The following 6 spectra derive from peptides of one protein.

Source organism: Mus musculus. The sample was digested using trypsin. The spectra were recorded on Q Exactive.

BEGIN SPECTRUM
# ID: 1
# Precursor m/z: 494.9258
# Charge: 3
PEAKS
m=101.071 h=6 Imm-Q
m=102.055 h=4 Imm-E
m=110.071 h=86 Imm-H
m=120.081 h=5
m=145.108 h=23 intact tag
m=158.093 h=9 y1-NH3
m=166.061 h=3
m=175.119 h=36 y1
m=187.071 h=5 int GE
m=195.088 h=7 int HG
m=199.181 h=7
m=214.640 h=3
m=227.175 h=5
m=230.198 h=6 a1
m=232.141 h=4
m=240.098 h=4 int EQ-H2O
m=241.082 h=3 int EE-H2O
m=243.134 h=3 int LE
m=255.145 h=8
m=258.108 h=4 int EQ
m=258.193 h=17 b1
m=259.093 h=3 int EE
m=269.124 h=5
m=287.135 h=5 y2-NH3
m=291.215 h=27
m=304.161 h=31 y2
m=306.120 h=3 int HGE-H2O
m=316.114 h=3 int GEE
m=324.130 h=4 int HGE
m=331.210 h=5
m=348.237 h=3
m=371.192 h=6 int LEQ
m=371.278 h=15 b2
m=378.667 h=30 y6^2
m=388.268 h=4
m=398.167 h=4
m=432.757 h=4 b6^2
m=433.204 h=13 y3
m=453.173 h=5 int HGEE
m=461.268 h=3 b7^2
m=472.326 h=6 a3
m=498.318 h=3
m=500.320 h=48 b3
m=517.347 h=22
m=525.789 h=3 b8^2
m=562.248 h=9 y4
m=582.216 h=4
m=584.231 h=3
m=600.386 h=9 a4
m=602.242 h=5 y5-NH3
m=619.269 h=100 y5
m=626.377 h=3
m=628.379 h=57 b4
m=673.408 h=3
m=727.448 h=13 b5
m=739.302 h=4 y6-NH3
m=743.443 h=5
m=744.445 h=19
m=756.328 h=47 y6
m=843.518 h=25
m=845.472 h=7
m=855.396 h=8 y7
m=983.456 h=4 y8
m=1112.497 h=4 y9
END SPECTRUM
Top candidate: (itraq4)-LLEQVHGEEER
Estimated probability: 99%
Competing matches: none

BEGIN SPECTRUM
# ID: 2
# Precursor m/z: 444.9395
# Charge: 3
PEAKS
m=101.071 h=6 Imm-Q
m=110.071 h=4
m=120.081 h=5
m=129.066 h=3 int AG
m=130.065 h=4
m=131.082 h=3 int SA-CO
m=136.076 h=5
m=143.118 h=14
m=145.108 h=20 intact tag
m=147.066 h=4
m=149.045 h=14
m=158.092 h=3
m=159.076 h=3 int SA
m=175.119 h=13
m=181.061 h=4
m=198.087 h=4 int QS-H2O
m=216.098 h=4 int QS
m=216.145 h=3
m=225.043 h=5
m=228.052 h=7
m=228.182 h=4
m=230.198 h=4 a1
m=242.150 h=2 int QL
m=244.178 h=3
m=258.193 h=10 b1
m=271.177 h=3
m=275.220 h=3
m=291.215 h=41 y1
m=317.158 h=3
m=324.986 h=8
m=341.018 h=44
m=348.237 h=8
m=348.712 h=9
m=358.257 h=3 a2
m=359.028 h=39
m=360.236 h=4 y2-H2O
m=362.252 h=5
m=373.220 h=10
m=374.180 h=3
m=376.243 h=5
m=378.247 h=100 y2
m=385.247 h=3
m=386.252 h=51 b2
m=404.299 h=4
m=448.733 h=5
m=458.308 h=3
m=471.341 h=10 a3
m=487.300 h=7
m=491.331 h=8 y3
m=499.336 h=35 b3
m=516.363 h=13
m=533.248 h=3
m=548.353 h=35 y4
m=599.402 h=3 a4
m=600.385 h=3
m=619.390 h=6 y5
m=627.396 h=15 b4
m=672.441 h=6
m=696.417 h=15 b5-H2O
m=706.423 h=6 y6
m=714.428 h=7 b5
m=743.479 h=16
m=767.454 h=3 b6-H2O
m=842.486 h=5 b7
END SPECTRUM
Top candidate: (itraq4)-LQLQSAGISK(itraq4)
Estimated probability: 99%
Competing matches: none

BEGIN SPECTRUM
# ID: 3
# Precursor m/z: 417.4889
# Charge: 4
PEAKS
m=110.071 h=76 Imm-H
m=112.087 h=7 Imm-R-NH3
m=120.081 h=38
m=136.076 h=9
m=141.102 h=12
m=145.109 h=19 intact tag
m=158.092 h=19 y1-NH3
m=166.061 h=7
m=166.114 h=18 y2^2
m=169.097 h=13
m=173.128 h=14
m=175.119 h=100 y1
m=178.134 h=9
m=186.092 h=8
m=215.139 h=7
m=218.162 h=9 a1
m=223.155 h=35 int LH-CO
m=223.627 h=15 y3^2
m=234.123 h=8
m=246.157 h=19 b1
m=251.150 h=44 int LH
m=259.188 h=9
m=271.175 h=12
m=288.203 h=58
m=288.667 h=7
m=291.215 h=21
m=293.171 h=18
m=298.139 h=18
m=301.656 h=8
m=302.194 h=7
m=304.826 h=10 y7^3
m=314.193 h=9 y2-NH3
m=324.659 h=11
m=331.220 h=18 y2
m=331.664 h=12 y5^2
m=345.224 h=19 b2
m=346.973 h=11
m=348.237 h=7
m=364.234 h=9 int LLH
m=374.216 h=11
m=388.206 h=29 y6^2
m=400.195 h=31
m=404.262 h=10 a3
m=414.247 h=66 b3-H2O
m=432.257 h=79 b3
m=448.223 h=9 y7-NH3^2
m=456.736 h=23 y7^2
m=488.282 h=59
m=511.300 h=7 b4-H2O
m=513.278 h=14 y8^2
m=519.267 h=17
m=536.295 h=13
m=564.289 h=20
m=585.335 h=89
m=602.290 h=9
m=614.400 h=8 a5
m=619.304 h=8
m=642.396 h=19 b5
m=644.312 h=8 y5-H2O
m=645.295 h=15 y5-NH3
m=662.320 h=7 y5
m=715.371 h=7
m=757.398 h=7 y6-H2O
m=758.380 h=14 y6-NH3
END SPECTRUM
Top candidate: (itraq4)-TVSPLLHLSEDRR
Estimated probability: 99%
Competing matches: none

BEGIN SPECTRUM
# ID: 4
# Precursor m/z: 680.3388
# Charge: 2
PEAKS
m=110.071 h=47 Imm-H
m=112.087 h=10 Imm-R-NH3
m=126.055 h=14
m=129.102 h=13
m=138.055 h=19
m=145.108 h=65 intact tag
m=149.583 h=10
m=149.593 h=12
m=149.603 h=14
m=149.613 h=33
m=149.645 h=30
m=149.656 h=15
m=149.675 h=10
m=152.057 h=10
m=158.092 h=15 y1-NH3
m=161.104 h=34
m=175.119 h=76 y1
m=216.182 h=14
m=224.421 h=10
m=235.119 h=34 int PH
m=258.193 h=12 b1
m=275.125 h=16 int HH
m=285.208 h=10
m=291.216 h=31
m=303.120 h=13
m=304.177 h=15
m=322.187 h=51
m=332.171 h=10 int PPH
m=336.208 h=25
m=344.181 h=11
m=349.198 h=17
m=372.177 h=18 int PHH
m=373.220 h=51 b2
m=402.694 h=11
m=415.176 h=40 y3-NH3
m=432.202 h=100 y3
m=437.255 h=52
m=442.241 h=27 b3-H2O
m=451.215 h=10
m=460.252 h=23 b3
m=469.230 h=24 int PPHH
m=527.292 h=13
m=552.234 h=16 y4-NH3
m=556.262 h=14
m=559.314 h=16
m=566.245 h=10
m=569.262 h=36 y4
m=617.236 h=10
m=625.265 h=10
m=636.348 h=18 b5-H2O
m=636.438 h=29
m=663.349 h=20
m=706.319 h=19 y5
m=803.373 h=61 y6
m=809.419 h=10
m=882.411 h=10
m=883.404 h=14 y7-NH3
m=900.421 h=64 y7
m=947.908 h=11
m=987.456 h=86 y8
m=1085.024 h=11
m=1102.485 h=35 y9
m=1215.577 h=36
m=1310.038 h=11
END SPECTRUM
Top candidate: (itraq4)-LDSPPHHPC(cam)R
Estimated probability: 99%
Competing matches: none

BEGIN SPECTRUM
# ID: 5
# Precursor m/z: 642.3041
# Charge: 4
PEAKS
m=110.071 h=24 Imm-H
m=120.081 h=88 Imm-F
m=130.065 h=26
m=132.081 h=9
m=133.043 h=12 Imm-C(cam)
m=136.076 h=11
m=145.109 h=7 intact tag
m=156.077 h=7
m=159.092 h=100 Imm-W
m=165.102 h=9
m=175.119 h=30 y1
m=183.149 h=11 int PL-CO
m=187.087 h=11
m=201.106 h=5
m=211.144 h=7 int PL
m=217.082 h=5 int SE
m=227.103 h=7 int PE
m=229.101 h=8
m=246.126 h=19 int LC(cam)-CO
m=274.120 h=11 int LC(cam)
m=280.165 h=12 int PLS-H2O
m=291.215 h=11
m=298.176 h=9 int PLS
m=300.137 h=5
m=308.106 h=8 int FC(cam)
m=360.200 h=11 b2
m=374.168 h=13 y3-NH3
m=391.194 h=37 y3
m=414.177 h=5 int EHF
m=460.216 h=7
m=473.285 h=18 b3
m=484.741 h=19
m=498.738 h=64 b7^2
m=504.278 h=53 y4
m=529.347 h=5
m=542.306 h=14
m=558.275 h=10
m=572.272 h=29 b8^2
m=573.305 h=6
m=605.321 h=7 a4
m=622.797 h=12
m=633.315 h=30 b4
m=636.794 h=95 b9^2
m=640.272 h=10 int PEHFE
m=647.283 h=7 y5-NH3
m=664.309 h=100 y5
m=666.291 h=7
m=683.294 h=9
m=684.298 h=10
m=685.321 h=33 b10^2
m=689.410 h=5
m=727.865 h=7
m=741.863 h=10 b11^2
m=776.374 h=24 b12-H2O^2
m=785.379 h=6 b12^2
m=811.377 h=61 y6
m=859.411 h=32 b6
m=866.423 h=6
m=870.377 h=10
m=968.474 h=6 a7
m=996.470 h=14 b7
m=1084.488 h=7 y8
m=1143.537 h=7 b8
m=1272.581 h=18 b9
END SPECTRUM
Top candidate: (itraq4)-SQLC(cam)PEHFEPLSWFC(cam)LSER
Estimated probability: 99%
Competing matches: none

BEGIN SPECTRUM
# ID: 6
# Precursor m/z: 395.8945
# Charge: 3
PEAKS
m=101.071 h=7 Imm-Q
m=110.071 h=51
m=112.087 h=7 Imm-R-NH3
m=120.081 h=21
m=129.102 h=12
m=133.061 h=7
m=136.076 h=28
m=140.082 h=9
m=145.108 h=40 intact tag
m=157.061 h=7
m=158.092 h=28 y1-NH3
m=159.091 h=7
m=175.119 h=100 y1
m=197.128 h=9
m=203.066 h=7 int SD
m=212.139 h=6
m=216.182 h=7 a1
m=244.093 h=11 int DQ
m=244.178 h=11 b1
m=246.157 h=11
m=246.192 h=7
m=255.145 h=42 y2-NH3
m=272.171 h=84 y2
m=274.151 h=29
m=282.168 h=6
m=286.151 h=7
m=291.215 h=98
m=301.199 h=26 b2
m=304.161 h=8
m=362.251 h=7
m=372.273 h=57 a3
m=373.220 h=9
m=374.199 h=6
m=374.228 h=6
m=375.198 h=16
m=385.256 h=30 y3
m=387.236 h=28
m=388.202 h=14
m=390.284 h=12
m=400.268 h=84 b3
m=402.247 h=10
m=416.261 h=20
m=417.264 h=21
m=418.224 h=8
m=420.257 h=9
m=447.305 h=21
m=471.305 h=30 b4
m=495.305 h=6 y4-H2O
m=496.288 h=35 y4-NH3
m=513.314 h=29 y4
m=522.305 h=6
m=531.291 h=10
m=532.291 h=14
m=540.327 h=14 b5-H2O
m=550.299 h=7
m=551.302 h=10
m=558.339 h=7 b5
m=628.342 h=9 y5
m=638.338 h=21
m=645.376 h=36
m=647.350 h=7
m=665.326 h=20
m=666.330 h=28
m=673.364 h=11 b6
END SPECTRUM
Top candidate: (itraq4)-VGVASDQLPR
Estimated probability: 99%
Competing matches: none

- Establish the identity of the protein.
  B box and SPRY domain-containing protein (Bspry, Q80YW5).

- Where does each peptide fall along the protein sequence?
  SQLCPEHFEPLSWFCLSER (67-85), LQLQSAGISK (125-134), LLEQVHGEEER (176-186), TVSPLLHLSEDRR (286-298), VGVASDQLPR (348-357), LDSPPHHPCR (458-467).

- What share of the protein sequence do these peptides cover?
  15%, that is 73 of 473 residues.